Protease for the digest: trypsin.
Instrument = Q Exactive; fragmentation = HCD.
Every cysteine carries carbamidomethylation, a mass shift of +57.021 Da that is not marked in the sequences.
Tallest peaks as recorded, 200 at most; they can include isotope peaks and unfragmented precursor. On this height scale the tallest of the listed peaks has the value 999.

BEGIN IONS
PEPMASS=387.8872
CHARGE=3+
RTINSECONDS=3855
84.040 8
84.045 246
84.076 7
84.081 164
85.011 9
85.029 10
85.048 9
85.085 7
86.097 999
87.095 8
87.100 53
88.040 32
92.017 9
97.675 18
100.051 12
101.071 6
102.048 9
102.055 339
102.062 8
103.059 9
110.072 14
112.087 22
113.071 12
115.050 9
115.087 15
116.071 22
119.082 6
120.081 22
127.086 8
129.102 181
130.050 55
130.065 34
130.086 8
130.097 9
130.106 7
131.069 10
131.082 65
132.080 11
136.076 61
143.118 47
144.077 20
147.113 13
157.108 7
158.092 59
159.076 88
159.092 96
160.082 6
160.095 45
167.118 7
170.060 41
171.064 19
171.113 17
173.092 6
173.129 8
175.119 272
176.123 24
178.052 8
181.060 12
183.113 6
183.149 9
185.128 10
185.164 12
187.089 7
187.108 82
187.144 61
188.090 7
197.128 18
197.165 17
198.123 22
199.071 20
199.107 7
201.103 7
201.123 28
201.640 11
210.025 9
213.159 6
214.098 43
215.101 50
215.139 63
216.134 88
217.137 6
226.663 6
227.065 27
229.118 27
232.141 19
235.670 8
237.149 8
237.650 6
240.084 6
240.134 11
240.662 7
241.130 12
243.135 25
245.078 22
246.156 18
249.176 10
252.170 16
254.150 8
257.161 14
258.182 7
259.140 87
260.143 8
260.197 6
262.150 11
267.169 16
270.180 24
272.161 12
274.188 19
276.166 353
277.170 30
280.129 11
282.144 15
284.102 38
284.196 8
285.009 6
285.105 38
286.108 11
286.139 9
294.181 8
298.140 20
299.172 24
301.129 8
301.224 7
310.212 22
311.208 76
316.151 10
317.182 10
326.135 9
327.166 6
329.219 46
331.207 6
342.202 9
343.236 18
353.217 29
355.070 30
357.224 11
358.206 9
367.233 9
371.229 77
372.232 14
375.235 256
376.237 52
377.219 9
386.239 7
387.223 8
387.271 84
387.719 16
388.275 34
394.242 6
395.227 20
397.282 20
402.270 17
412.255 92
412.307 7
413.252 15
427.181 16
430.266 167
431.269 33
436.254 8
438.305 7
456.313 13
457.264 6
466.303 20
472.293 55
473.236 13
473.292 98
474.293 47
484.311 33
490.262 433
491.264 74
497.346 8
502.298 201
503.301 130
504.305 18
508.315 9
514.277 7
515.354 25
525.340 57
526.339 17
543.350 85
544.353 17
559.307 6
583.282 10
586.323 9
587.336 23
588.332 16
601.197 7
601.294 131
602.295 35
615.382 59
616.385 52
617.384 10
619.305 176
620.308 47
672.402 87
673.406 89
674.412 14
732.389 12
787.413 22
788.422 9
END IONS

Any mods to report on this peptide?
No modifications to list.

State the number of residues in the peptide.
10 residues in total.

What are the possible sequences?
  SKLTLEDVTR - 99%

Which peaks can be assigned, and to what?
  86.097 immonium L/I
  490.262 y4
  276.166 y2
  102.055 immonium E
  175.119 y1
  375.235 y3
  84.045 immonium E-H2O
  619.305 y5
  430.266 b4
  84.081 immonium K-NH3
  601.294 y5-H2O
  412.255 b4-H2O
  216.134 b2
  259.140 y2-NH3
  543.350 b5
  187.108 int DV-CO
  311.208 b3-H2O
  491.264 y4 isotope
  215.139 int LT
  187.144 int LT-CO
  158.092 y1-NH3
  525.340 b5-H2O
  87.100 immonium L/I isotope
  376.237 y3 isotope
  215.101 int DV
  620.308 y5 isotope
  329.219 b3
  602.295 y5-H2O isotope
  431.269 b4 isotope
  88.040 immonium D
  277.170 y2 isotope
  201.123 int VT
  227.065 int ED-H2O
  515.354 a5
  243.135 int LE
  176.123 y1 isotope
  198.123 b2-H2O
  245.078 int ED
  112.087 immonium R-NH3
  787.413 b7
  298.140 int DVT-H2O
  197.128 int LT-H2O
  343.236 int KLT
  402.270 a4
  526.339 b5-H2O isotope
  544.353 b5 isotope
  473.236 y4-NH3
  732.389 y6
  357.224 y3-H2O
  316.151 int DVT
  788.422 b7 isotope
  103.059 immonium E isotope
  358.206 y3-NH3
  173.129 int VT-CO
  260.143 y2-NH3 isotope
  199.107 b2-NH3
  301.224 a3
  157.108 y1-H2O
  183.113 int VT-H2O
  457.264 int LTLE
  217.137 b2 isotope